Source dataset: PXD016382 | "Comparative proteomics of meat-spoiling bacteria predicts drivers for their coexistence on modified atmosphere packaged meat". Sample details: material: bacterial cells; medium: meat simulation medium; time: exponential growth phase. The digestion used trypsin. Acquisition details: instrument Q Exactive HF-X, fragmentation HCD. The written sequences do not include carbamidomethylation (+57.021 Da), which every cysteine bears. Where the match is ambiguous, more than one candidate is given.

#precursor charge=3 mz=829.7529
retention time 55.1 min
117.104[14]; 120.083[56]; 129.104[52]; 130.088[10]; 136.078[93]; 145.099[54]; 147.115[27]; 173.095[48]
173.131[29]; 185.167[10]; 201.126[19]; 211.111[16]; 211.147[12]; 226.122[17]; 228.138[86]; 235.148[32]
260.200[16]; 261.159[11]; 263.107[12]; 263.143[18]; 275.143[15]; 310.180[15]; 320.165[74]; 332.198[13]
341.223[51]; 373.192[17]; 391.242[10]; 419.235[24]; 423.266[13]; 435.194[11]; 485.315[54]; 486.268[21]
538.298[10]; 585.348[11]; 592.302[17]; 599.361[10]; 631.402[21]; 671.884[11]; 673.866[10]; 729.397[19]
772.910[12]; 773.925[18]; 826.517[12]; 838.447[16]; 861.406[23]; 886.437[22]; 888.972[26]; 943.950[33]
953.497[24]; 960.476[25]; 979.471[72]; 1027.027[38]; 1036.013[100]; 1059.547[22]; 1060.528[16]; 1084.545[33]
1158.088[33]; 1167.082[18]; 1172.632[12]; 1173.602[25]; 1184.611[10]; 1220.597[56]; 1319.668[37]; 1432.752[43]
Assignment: TAFDFETESLGTDKEGQPVFLR
Est. probability: 0.90
Modifications: none
Monoisotopic mass: 2486.1965 Da
Matched intensity: 26%
Bonds covered: 9 of 21
Measured neutral mass: 2486.237 Da
Identified fragments: 120.08 (imm F); 145.10 (a2); 173.10 (b2); 320.17 (b3); 435.19 (b4); 631.40 (y5); 673.87 (y12++); 773.93 (y14++); 838.45 (y15++); 888.97 (y16++); 953.50 (y17++); 1027.03 (y18++); 1084.55 (y19++); 1158.09 (y20++)
Likely co-fragmented peptide: IPFQLVVGDEEVANK (2+, m/z 829.46): 147.12 (y1); 211.15 (b2); 261.16 (y2); 332.20 (y3); 599.36 (b5); 861.41 (y8); 960.48 (y9); 1059.55 (y10); 1172.63 (y11)